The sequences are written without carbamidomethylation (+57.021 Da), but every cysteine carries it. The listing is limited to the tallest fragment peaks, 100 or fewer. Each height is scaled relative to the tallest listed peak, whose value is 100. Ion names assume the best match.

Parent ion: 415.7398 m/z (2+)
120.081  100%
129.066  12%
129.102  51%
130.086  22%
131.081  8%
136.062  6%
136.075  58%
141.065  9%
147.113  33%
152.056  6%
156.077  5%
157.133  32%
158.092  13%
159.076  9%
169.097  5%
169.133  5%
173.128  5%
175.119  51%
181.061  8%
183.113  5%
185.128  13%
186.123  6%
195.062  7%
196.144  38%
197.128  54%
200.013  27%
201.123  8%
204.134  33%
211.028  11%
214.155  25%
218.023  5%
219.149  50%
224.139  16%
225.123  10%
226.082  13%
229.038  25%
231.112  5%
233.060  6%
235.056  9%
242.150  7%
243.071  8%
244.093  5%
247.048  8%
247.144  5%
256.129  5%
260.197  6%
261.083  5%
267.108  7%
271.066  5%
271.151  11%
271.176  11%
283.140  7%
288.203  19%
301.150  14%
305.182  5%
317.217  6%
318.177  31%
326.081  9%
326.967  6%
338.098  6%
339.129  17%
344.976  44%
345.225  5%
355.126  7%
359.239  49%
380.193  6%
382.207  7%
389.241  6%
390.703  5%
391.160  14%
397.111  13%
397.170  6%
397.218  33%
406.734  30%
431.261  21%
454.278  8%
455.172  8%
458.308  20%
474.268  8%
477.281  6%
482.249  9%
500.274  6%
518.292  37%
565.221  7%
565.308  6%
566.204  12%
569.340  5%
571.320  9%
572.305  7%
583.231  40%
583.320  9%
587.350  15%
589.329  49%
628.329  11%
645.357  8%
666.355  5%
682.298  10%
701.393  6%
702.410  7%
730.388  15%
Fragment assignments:
- 129.102: y1-H2O
- 130.086: y1-NH3
- 147.113: y1
- 186.123: y2-H2O
- 204.134: y2
- 214.155: a2
- 224.139: b2-H2O
- 225.123: b2-NH3
- 242.150: b2
- 301.150: y3-NH3
- 318.177: y3
- 382.207: b4-H2O
- 406.734: p-H2O²⁺
- 431.261: y4
- 518.292: y5
- 571.320: y6-H2O
- 572.305: y6-NH3
- 589.329: y6
- 666.355: b7-H2O
- 702.410: y7
Sequences that fit:
#1 QLASLNGK (prob. 99%)
Calculated mass: 829.4658 Da; Precursor error: -0.9 ppm; Intensity explained: 27%; Backbone bonds with an ion: 7 of 7; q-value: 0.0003; Organism: Homo sapiens; Order not fixed by the main ion series: none

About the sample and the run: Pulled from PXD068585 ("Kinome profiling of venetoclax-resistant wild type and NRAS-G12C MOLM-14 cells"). The sample comes from Homo sapiens. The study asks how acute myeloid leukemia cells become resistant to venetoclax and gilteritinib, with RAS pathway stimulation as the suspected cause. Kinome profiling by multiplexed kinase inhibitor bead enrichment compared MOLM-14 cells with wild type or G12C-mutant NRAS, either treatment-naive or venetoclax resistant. Cell lysates (1 mg protein) enriched on multiplexed kinase inhibitor beads, eluted, reduced/alkylated, trypsin digested, C18 desalted; 120-min C18 nanoLC gradient, Orbitrap DDA (HCD, 20 dependent scans). The sample: strain: MOLM-14; material: cells; genotype: NRAS G12C; extract: multiplexed kinase inhibitor bead enrichment. Proteolytic enzyme: trypsin. Precursors were fragmented using HCD; instrument: Q Exactive HF.